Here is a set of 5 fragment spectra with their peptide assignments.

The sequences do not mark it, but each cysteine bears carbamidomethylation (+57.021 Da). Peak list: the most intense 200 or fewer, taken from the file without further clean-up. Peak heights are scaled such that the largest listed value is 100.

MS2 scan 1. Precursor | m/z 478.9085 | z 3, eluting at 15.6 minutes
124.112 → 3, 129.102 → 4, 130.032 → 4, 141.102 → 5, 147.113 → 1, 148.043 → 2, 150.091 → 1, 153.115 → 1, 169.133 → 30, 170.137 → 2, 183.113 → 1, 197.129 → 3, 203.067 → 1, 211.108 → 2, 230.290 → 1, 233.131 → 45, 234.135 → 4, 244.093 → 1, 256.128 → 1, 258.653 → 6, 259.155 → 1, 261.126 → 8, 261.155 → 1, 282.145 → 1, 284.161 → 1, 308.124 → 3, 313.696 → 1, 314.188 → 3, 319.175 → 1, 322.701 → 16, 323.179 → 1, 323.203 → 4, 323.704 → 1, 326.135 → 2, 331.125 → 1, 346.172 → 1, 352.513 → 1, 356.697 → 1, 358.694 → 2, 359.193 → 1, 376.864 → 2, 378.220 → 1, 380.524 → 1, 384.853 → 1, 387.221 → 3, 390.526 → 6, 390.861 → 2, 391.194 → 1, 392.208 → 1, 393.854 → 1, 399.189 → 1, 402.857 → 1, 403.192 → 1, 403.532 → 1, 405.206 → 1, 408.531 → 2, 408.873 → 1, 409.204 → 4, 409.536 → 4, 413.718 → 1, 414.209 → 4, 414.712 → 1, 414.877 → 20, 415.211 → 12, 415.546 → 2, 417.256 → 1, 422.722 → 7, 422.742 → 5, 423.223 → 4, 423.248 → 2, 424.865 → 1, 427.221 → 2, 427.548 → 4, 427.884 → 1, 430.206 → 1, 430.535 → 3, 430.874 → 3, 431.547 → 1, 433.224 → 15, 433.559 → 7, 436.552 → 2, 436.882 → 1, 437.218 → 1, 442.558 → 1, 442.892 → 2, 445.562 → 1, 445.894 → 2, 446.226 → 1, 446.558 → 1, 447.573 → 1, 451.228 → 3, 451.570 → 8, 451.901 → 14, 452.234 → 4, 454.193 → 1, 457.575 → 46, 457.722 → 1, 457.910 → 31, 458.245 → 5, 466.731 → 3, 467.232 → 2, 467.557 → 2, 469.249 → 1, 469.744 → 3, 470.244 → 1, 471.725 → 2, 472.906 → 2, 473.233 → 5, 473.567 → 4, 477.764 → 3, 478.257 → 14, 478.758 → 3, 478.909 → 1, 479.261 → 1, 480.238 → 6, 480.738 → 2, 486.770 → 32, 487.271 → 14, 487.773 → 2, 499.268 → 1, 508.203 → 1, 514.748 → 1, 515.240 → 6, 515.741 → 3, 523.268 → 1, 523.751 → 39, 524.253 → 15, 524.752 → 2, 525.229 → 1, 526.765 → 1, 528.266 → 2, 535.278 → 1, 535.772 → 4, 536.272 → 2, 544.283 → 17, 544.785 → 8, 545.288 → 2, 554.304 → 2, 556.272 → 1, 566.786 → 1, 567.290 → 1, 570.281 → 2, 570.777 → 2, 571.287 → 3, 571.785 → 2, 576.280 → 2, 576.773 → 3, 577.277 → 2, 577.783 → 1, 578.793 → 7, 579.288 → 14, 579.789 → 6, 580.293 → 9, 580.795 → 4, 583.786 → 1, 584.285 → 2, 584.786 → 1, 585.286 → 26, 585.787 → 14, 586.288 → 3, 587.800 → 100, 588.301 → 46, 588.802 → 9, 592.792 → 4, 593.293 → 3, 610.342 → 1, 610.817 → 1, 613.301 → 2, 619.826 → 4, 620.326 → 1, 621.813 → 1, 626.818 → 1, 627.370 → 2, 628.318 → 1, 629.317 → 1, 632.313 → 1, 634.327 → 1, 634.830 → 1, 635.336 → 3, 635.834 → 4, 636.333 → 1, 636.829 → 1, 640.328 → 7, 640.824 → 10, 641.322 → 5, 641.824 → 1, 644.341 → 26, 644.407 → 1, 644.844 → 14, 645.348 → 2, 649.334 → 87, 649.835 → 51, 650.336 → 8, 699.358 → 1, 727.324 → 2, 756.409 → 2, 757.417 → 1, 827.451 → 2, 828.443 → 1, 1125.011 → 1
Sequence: M[Oxidation]LSDQAEARRNK
P(correct): 99%
Modifications: oxidation on M1
Explained intensity: 45%
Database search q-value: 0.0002
Ions assigned: 129.102 -> y1-H2O+ | 147.113 -> y1+ | 197.129 -> b2-CH4SO+ | 233.131 -> a2+ | 234.135 -> a2+ M+1 | 261.126 -> b2+ | 261.155 -> y2+ | 284.161 -> b3-CH4SO+ | 314.188 -> y5-NH3++ | 322.701 -> y5++ | 323.203 -> y5++ M+1 | 323.704 -> y5++ M+2 | 331.125 -> int SDQ | 378.220 -> y6-H2O++ | 387.221 -> y6++ | 399.189 -> b4-CH4SO+ | 417.256 -> y3+ | 422.742 -> y7++ | 423.248 -> y7++ M+1 | 457.575 -> precursor-CH4SO+++ | 457.910 -> precursor-CH4SO+++ M+1 | 458.245 -> precursor-CH4SO+++ M+2 | 472.906 -> precursor-H2O+++ | 473.233 -> precursor-NH3+++ | 473.567 -> precursor-NH3+++ M+1 | 478.909 -> precursor+++ | 486.770 -> y8++ | 487.271 -> y8++ M+1 | 487.773 -> y8++ M+2 | 535.278 -> y9-H2O++ | 535.772 -> y9-NH3++ | 536.272 -> y9-NH3++ M+1 | 544.283 -> y9++ | 544.785 -> y9++ M+1 | 545.288 -> y9++ M+2 | 578.793 -> y10-H2O++ | 579.288 -> y10-NH3++ | 579.789 -> y10-NH3++ M+1 | 587.800 -> y10++ | 588.301 -> y10++ M+1 | 588.802 -> y10++ M+2 | 627.370 -> y5-NH3+ | 635.336 -> y11-H2O++ | 635.834 -> y11-NH3++ | 636.333 -> y11-NH3++ M+1 | 636.829 -> y11-NH3++ M+2 | 644.341 -> y11++ | 644.844 -> y11++ M+1 | 645.348 -> y11++ M+2 | 727.324 -> b7-CH4SO+ | 756.409 -> y6-NH3+ | 757.417 -> y6-NH3+ M+1 | 827.451 -> y7-NH3+

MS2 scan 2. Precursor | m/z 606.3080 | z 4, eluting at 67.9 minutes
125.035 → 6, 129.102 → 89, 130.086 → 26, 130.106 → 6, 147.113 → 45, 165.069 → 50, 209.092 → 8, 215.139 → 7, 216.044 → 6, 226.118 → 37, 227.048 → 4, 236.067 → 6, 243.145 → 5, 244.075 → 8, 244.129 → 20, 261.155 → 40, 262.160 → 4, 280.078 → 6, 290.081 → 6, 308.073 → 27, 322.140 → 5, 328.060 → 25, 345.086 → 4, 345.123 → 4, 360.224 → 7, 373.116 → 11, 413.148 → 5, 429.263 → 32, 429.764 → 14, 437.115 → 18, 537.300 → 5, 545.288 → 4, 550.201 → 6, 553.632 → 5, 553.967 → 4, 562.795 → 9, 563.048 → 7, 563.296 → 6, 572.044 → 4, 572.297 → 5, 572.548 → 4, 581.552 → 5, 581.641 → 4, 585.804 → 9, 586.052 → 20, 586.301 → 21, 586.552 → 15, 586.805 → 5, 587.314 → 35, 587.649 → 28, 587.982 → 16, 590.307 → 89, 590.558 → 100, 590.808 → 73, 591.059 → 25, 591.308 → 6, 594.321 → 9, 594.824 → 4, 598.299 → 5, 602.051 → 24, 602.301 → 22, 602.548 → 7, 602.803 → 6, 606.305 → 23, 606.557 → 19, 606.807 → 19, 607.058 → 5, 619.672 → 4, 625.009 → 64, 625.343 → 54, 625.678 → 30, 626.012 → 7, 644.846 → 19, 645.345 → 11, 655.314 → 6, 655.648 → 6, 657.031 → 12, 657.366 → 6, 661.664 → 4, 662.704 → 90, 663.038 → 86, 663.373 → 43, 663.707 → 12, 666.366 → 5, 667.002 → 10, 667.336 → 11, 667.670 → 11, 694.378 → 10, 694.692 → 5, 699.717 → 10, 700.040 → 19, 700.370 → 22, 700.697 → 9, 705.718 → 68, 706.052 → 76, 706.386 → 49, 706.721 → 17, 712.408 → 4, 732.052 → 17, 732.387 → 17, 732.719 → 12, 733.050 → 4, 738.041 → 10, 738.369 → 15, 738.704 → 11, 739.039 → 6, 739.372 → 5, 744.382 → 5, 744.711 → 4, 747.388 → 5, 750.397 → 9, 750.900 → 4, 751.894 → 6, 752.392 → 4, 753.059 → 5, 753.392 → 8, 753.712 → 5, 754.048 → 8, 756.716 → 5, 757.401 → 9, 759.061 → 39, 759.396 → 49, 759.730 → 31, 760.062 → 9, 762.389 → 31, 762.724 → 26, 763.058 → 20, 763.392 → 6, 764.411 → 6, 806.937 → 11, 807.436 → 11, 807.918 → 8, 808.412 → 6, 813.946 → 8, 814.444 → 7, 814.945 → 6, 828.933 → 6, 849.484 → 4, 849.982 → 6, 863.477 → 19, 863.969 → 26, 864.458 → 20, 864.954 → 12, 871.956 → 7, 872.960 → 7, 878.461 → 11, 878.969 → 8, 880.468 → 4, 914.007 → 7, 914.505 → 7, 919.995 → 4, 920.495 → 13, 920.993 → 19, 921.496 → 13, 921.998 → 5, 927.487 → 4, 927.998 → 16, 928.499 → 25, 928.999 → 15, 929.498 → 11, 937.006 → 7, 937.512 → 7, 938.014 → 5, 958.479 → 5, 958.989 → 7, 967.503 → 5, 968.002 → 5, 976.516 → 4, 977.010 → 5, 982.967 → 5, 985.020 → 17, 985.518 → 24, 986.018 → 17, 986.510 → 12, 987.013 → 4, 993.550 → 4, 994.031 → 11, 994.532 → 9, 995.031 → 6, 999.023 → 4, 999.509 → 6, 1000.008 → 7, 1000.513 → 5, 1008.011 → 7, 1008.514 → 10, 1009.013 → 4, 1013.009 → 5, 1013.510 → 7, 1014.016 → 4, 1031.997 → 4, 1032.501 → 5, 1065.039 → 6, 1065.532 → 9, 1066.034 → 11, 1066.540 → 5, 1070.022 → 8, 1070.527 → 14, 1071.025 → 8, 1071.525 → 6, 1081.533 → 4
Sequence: M[Oxidation]CEIITRDVTNSELREVVNK
P(correct): 99%
Modifications: oxidation on M1
Explained intensity: 61%
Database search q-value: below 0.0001
Ions assigned: 129.102 -> y1-H2O+ | 130.086 -> y1-NH3+ | 130.106 -> y1-H2O+ M+1 | 147.113 -> y1+ | 243.145 -> y2-H2O+ | 244.075 -> b2-CH4SO+ | 244.129 -> y2-NH3+ | 261.155 -> y2+ | 262.160 -> y2+ M+1 | 280.078 -> a2+ | 308.073 -> b2+ | 360.224 -> y3+ | 373.116 -> b3-CH4SO+ | 429.263 -> y7++ | 429.764 -> y7++ M+1 | 437.115 -> b3+ | 537.300 -> y9++ | 550.201 -> b4+ | 553.632 -> y14+++ | 553.967 -> y14+++ M+1 | 585.804 -> y10-NH3++ | 587.314 -> y15+++ | 587.649 -> y15+++ M+1 | 587.982 -> y15+++ M+2 | 590.307 -> precursor-CH4SO++++ | 590.558 -> precursor-CH4SO++++ M+1 | 590.808 -> precursor-CH4SO++++ M+2 | 591.059 -> precursor-CH4SO++++ M+3 | 594.321 -> y10++ | 594.824 -> y10++ M+1 | 602.051 -> precursor-NH3++++ | 602.301 -> precursor-NH3++++ M+1 | 602.548 -> precursor-NH3++++ M+2 | 602.803 -> precursor-NH3++++ M+3 | 606.305 -> precursor++++ | 606.557 -> precursor++++ M+1 | 606.807 -> precursor++++ M+2 | 607.058 -> precursor++++ M+3 | 625.009 -> y16+++ | 625.343 -> y16+++ M+1 | 625.678 -> y16+++ M+2 | 626.012 -> y16+++ M+3 | 644.846 -> y11++ | 645.345 -> y11++ M+1 | 655.314 -> b16+++ | 655.648 -> b16+++ M+1 | 662.704 -> y17+++ | 663.038 -> y17+++ M+1 | 663.373 -> y17+++ M+2 | 663.707 -> y17+++ M+3 | 694.378 -> y12++ | 705.718 -> y18+++ | 706.052 -> y18+++ M+1 | 706.386 -> y18+++ M+2 | 706.721 -> y18+++ M+3 | 751.894 -> y13++ | 752.392 -> y13++ M+1 | 759.061 -> y19+++ | 759.396 -> y19+++ M+1 | 759.730 -> y19+++ M+2 | 760.062 -> y19+++ M+3 | 871.956 -> y15-NH3++ | 880.468 -> y15++ | 927.998 -> y16-H2O++ | 928.499 -> y16-NH3++ | 928.999 -> y16-NH3++ M+1 | 929.498 -> y16-NH3++ M+2 | 937.006 -> y16++ | 937.512 -> y16++ M+1 | 938.014 -> y16++ M+2 | 993.550 -> y17++ | 1031.997 -> b17++ | 1032.501 -> b17++ M+1 | 1070.527 -> b9-CH4SO+ | 1071.525 -> b9-CH4SO+ M+1 | 1081.533 -> b18++

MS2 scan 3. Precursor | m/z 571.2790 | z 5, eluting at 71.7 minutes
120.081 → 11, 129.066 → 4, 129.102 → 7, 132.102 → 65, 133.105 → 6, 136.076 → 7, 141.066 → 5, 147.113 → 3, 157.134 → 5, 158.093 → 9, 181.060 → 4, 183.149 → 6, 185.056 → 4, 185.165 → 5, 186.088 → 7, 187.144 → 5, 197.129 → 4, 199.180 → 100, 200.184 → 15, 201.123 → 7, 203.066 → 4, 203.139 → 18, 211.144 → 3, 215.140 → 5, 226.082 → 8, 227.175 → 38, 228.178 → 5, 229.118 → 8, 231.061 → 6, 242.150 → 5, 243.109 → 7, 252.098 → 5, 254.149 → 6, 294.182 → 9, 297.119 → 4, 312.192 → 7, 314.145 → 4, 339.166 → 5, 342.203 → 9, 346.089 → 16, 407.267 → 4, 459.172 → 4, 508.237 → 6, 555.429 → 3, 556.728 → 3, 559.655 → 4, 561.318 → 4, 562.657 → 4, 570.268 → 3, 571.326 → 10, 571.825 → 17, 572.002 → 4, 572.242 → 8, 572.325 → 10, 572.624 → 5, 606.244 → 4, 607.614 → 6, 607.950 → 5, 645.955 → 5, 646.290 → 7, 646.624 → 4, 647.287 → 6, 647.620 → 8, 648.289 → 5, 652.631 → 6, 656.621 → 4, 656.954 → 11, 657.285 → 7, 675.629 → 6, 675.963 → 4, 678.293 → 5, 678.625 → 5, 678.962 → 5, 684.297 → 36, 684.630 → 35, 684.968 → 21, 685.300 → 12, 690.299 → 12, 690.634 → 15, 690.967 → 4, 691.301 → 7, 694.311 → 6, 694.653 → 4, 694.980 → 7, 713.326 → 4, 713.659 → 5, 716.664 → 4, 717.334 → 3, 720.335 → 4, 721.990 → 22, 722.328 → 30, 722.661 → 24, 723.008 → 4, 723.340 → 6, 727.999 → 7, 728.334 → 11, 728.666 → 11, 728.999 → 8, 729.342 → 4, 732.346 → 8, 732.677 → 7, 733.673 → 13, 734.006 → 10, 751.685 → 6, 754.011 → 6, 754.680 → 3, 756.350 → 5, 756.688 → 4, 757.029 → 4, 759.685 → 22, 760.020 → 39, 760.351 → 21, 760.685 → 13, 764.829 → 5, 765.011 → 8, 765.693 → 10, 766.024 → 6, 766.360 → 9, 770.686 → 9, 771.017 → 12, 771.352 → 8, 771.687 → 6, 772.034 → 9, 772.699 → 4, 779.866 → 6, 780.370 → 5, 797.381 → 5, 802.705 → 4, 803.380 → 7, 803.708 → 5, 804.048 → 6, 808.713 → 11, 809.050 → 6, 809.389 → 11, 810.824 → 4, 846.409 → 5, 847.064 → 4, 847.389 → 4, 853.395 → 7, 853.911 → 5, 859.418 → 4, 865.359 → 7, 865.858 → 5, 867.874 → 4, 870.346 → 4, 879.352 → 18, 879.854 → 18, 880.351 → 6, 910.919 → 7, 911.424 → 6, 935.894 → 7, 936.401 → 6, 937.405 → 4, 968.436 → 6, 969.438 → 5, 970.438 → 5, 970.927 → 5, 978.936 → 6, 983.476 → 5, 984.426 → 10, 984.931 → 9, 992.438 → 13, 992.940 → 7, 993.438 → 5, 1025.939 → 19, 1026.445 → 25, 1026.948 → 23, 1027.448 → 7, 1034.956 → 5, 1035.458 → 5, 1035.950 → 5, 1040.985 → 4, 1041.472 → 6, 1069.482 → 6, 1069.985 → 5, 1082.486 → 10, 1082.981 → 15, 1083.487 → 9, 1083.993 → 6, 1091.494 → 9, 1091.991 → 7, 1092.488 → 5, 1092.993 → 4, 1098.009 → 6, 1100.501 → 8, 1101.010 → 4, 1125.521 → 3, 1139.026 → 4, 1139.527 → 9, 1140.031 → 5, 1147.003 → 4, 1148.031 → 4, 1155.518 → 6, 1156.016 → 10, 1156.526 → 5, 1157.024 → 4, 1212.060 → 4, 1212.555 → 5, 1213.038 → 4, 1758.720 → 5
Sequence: ILDDDFTTHNGHGATHNHPLTLQNAI
P(correct): 90%
Modifications: none
Explained intensity: 23%
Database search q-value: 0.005
Ions assigned: 120.081 -> immonium F | 132.102 -> y1+ | 133.105 -> y1+ M+1 | 199.180 -> a2+ | 200.184 -> a2+ M+1 | 203.139 -> y2+ | 227.175 -> b2+ | 228.178 -> b2+ M+1 | 294.182 -> int PLT-H2O | 312.192 -> int PLT | 314.145 -> int QNA | 342.203 -> b3+ | 346.089 -> int DDD | 459.172 -> int LDDD | 694.311 -> b19+++ | 765.693 -> b21+++ | 766.024 -> b21+++ M+1 | 766.360 -> b21+++ M+2 | 803.380 -> b22+++ | 803.708 -> b22+++ M+1 | 804.048 -> b22+++ M+2 | 992.438 -> b18++ | 992.940 -> b18++ M+1 | 993.438 -> b18++ M+2 | 1139.026 -> b21-H2O++ | 1139.527 -> b21-NH3++ | 1140.031 -> b21-NH3++ M+1 | 1148.031 -> b21++

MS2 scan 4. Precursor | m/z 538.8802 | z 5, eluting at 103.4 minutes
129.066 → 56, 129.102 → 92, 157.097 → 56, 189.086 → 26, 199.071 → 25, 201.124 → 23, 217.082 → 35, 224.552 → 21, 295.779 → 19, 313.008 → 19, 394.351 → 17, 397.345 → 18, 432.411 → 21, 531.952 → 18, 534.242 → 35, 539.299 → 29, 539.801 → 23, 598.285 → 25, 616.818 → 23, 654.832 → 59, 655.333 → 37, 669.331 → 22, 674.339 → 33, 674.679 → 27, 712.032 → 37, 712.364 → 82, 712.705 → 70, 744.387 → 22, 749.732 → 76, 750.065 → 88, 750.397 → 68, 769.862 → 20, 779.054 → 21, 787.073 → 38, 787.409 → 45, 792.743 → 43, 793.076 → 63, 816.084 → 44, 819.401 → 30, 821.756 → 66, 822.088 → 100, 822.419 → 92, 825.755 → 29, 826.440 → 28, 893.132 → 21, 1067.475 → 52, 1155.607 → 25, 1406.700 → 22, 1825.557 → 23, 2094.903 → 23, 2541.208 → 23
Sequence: VGASEIINRIVDDLKDDNEQYRK
P(correct): 99%
Modifications: none
Explained intensity: 69%
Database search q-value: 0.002
Ions assigned: 129.066 -> int GA | 129.102 -> a2+ | 157.097 -> b2+ | 189.086 -> int SE-CO | 199.071 -> int SE-H2O | 217.082 -> int SE | 534.242 -> y8++ | 598.285 -> y9++ | 654.832 -> y10++ | 655.333 -> y10++ M+1 | 674.339 -> y16+++ | 674.679 -> y16+++ M+1 | 712.032 -> y17+++ | 712.364 -> y17+++ M+1 | 712.705 -> y17+++ M+2 | 749.732 -> y18+++ | 750.065 -> y18+++ M+1 | 750.397 -> y18+++ M+2 | 769.862 -> y12++ | 792.743 -> y19+++ | 793.076 -> y19+++ M+1 | 819.401 -> y13++ | 821.756 -> y20+++ | 822.088 -> y20+++ M+1 | 822.419 -> y20+++ M+2 | 1067.475 -> y8+

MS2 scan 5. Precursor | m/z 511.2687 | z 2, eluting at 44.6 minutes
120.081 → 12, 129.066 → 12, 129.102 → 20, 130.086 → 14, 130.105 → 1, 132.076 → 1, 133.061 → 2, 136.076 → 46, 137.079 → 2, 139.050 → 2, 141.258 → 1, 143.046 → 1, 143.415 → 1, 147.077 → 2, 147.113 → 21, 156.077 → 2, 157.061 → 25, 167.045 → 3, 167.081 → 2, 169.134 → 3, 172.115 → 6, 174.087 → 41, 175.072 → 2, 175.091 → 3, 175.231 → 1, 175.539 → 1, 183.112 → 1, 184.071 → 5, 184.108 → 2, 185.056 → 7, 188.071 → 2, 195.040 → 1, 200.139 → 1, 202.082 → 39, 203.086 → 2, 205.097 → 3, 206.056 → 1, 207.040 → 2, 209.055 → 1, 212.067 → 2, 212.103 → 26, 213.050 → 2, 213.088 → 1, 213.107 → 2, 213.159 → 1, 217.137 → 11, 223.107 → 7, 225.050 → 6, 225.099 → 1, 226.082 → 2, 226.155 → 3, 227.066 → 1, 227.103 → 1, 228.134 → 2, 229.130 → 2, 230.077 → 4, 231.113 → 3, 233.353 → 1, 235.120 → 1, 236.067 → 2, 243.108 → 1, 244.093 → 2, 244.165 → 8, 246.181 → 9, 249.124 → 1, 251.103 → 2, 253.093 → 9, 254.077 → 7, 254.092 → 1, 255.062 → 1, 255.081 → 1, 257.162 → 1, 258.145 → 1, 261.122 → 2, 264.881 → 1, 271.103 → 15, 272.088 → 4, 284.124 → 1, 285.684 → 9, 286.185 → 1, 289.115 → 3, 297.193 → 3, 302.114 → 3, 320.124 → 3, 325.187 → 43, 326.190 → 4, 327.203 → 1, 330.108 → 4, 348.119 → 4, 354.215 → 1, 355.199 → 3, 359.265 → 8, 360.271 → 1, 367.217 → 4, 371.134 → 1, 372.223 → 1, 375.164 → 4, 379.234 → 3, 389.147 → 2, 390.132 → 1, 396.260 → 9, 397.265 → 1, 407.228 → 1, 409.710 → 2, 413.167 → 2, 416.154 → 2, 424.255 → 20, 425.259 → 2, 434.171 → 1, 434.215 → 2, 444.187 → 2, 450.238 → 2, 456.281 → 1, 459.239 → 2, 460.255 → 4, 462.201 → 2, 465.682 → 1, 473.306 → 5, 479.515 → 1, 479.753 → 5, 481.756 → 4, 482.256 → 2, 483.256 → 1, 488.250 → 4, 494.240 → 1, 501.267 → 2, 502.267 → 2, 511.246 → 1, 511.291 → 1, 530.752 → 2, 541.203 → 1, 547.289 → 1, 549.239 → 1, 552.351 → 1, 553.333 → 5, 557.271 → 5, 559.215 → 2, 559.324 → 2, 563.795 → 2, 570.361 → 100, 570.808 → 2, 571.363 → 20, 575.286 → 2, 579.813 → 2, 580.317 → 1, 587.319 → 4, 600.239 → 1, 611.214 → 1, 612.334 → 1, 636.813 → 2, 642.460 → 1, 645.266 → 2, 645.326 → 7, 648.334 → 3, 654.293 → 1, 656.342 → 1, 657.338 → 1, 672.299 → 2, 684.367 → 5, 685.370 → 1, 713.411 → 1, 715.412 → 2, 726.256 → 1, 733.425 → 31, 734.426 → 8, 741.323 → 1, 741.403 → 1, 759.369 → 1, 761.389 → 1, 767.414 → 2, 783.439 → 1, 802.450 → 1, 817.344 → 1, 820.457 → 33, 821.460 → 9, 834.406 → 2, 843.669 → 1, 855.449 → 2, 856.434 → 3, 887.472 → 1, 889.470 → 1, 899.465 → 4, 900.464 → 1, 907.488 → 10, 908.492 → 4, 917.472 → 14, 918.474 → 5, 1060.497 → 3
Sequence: NSSYPNLVK
P(correct): 99%
Modifications: none
Explained intensity: 66%
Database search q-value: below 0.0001
Ions assigned: 129.102 -> y1-H2O+ | 130.086 -> y1-NH3+ | 130.105 -> y1-H2O+ M+1 | 136.076 -> immonium Y | 137.079 -> immonium Y M+1 | 147.077 -> int SS-CO | 147.113 -> y1+ | 157.061 -> int SS-H2O | 174.087 -> a2+ | 175.072 -> int SS | 175.091 -> a2+ M+1 | 184.071 -> b2-H2O+ | 184.108 -> int PN-CO | 185.056 -> b2-NH3+ | 200.139 -> int NL-CO | 202.082 -> b2+ | 203.086 -> b2+ M+1 | 212.103 -> int PN | 213.107 -> int PN M+1 | 213.159 -> int LV | 223.107 -> int SY-CO | 228.134 -> int NL | 246.181 -> y2+ | 251.103 -> int SY | 261.122 -> a3+ | 271.103 -> b3-H2O+ | 272.088 -> b3-NH3+ | 285.684 -> y5++ | 286.185 -> y5++ M+1 | 289.115 -> b3+ | 325.187 -> int PNL | 326.190 -> int PNL M+1 | 327.203 -> int NLV | 359.265 -> y3+ | 360.271 -> y3+ M+1 | 367.217 -> y6++ | 375.164 -> int YPN | 424.255 -> int PNLV | 425.259 -> int PNLV M+1 | 434.171 -> b4-H2O+ | 456.281 -> y4-NH3+ | 462.201 -> int SYPN | 473.306 -> y4+ | 488.250 -> int YPNL | 502.267 -> precursor-H2O++ | 553.333 -> y5-NH3+ | 570.361 -> y5+ | 571.363 -> y5+ M+1 | 645.266 -> b6-H2O+ | 733.425 -> y6+ | 734.426 -> y6+ M+1 | 802.450 -> y7-H2O+ | 820.457 -> y7+ | 821.460 -> y7+ M+1 | 889.470 -> y8-H2O+ | 907.488 -> y8+ | 908.492 -> y8+ M+1

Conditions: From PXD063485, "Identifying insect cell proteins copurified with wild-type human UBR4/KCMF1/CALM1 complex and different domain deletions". Taxonomy: Trichoplusia ni. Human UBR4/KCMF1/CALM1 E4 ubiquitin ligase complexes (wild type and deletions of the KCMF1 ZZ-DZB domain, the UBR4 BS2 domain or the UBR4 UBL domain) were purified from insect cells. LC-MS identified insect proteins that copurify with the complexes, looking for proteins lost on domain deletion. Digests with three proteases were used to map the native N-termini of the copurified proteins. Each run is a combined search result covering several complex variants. Conditions of this sample: strain: High Five cells; material: purified recombinant human UBR4/KCMF1/CALM1 complex with copurified insect proteins; extract: HisTrap affinity and size-exclusion purification. Digestion of the proteins employed trypsin. Note that the data were acquired on Orbitrap Exploris 480 with HCD fragmentation.